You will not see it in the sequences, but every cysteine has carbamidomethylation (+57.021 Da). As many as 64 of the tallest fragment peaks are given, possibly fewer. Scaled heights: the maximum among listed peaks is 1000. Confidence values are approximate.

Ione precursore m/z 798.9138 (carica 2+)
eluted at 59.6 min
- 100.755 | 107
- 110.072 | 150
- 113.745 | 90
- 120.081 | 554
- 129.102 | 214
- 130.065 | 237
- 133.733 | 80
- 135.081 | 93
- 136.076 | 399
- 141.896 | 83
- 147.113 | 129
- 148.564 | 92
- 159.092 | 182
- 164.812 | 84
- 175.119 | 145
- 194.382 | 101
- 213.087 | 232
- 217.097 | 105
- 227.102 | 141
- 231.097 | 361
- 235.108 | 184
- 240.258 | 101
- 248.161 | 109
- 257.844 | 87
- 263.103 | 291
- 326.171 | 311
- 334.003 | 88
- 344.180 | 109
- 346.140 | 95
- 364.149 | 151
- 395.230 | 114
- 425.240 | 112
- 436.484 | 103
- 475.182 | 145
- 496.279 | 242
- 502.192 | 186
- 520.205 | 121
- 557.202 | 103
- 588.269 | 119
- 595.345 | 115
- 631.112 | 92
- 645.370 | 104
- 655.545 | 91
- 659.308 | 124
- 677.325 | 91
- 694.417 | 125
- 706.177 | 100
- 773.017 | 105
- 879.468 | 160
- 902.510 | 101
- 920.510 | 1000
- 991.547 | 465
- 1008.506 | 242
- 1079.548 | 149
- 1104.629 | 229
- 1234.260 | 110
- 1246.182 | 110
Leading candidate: FDTELAPEVVTFTK [near certain, 99%]
Mods: none
Molecular formula: C74H113N15O24
Monoisotopic mass: 1595.8083 Da
Error: +3.0 ppm
Bond coverage: 11 of 13
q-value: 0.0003
Protein: Triple specificity protein phosphatase PtpB (ptpB, I6WXK4)
Organism: Mycobacterium tuberculosis
Residues the ladder does not order: F1-D2, P7-E8
Identified fragments:
- 100.755 | 107 "?"
- 110.072 | 150 "?"
- 113.745 | 90 "?"
- 120.081 | 554 "Imm-F"
- 129.102 | 214 "y1-H2O"
- 130.065 | 237 "?"
- 133.733 | 80 "?"
- 135.081 | 93 "?"
- 136.076 | 399 "?"
- 141.896 | 83 "?"
- 147.113 | 129 "y1"
- 148.564 | 92 "?"
- 159.092 | 182 "?"
- 164.812 | 84 "?"
- 175.119 | 145 "?"
- 194.382 | 101 "?"
- 213.087 | 232 "internal TE-H2O"
- 217.097 | 105 "?"
- 227.102 | 141 "internal PE"
- 231.097 | 361 "internal TE"
- 235.108 | 184 "a2"
- 240.258 | 101 "?"
- 248.161 | 109 "y2"
- 257.844 | 87 "?"
- 263.103 | 291 "b2"
- 326.171 | 311 "internal PEV"
- 334.003 | 88 "?"
- 344.180 | 109 "internal TEL"
- 346.140 | 95 "b3-H2O"
- 364.149 | 151 "b3"
- 395.230 | 114 "y3"
- 425.240 | 112 "internal PEVV"
- 436.484 | 103 "?"
- 475.182 | 145 "b4-H2O"
- 496.279 | 242 "y4"
- 502.192 | 186 "?"
- 520.205 | 121 "?"
- 557.202 | 103 "?"
- 588.269 | 119 "b5-H2O"
- 595.345 | 115 "y5"
- 631.112 | 92 "?"
- 645.370 | 104 "?"
- 655.545 | 91 "?"
- 659.308 | 124 "b6-H2O"
- 677.325 | 91 "?"
- 694.417 | 125 "y6"
- 706.177 | 100 "?"
- 773.017 | 105 "?"
- 879.468 | 160 "?"
- 902.510 | 101 "?"
- 920.510 | 1000 "y8"
- 991.547 | 465 "y9"
- 1008.506 | 242 "?"
- 1079.548 | 149 "?"
- 1104.629 | 229 "y10"
- 1234.260 | 110 "?"
- 1246.182 | 110 "?"

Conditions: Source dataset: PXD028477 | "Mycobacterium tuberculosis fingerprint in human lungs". Organisms in this study: Homo sapiens and Mycobacterium tuberculosis H37Rv. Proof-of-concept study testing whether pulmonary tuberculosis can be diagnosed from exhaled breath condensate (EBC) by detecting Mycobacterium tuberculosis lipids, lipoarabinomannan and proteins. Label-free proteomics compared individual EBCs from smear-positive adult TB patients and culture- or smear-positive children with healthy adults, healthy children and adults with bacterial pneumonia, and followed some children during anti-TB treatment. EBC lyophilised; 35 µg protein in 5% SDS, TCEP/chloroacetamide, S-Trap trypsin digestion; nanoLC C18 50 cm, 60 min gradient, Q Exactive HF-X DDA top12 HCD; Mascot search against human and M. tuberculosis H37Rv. The sample: material: exhaled breath condensate; extract: total protein, trypsin digest. Digestion enzyme: trypsin. The peptides were measured on Q Exactive HF-X.